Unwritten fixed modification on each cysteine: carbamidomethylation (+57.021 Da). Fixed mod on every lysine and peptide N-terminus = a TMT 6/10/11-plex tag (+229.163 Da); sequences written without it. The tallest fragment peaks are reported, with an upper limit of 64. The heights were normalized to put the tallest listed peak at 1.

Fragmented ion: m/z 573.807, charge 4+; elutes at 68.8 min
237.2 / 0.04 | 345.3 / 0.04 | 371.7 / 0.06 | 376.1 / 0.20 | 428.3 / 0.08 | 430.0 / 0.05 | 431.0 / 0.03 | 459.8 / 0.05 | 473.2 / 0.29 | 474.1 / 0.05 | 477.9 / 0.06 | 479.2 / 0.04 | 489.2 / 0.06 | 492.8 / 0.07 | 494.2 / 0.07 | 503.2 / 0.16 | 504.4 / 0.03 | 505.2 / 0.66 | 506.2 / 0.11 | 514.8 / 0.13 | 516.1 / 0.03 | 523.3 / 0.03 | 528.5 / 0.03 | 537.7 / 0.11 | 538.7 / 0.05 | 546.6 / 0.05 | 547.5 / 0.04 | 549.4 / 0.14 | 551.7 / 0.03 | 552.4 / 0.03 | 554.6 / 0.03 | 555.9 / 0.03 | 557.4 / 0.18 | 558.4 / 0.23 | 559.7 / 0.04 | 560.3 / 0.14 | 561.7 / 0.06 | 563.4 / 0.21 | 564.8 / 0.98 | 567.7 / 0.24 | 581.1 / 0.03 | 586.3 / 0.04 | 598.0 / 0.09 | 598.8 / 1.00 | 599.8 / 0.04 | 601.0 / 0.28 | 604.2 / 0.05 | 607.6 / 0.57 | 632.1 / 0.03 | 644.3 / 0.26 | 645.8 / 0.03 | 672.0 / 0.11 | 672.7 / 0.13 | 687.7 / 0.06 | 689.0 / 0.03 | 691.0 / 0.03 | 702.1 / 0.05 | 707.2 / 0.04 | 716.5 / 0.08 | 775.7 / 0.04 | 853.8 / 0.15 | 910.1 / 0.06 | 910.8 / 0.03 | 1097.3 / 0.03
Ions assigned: 376.1 = y1; 473.2 = y2; 586.3 = y3; 428.3 = y5²⁺; 557.4 = y7²⁺; 601.0 = y8²⁺; 644.3 = y9²⁺; 716.5 = y11²⁺; 503.2 = b9²⁺; 853.8 = b15²⁺; 537.7 = b10-H2O²⁺; 474.1 = y2 iso1
Likeliest peptide: TVSDGGDGSSSEEIRIPK, probability 0.99
Mods: only the fixed ones
Chemical formula: C90[13C]8H164N24[15N]2O36
Theoretical neutral mass: 2291.2011 Da
Matched intensity: 23%
Bond coverage: 8 of 17
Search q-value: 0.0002
From protein: Contactin-6 (Cntn6, Q9JMB8)
Precursor neutral mass: 2291.199 Da

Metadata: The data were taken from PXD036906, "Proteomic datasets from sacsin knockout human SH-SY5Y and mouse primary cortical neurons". The sample was prepared from Mus musculus. Protein digestion was performed with trypsin. The data were collected using CID fragmentation. Low-resolution MS/MS; allow 0.5 m/z on fragment masses.